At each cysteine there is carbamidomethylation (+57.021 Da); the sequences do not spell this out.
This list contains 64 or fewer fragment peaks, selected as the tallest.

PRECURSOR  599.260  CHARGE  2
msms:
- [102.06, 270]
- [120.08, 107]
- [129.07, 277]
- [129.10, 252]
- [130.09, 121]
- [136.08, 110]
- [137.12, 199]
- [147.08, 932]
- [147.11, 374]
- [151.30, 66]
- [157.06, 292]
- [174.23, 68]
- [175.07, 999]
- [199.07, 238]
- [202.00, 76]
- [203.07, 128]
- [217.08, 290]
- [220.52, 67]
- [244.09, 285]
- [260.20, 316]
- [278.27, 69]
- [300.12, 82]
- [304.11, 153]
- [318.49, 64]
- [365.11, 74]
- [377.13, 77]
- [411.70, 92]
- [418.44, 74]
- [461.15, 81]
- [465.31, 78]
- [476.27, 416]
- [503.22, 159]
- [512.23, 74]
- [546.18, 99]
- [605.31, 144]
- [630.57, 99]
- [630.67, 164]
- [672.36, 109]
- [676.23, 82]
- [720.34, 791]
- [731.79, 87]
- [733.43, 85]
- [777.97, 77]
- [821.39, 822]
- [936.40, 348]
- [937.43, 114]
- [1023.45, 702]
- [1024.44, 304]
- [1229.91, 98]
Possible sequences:
#1 SSSDTN[+0.9840]ESEIK: firm
Chemical formula: C46H76N12O25
Calculated monoisotopic mass: 1196.5045 Da
Explained intensity: 70%
Protein: Ribonucleoside-diphosphate reductase subunit M2 B (RRM2B, Q7LG56)
Residues: 18-28
Stretches of unproven order: S3-D4, S8-E9
Ions assigned: 147.11 is y(1), 260.20 is y(2), 476.27 is y(4), 605.31 is y(5), 720.34 is y(6), 821.39 is y(7), 1023.45 is y(9), 175.07 is b(2), 377.13 is b(4), 129.10 is y(1)-H2O, 130.09 is y(1)-NH3, 503.22 is y(9)-H2O^2, 157.06 is b(2)-H2O, 244.09 is b(3)-H2O, 147.08 is a(2), 199.07 is int DT-H2O, 203.07 is int SD, 217.08 is int DT, 304.11 is int SDT, 102.06 is imm. E

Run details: The sample was prepared from Homo sapiens. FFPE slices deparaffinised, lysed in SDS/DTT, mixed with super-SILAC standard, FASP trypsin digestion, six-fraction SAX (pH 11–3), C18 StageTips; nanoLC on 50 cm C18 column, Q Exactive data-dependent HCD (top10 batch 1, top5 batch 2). The sample: material: formalin-fixed paraffin-embedded tumor tissue; clinical group: diffuse large B-cell lymphoma; mixed: patient tumor and super-SILAC cell line standard; extract: tryptic peptides, strong anion exchange fractionation. Enzyme used for proteolysis: trypsin. How were the ions fragmented? By HCD.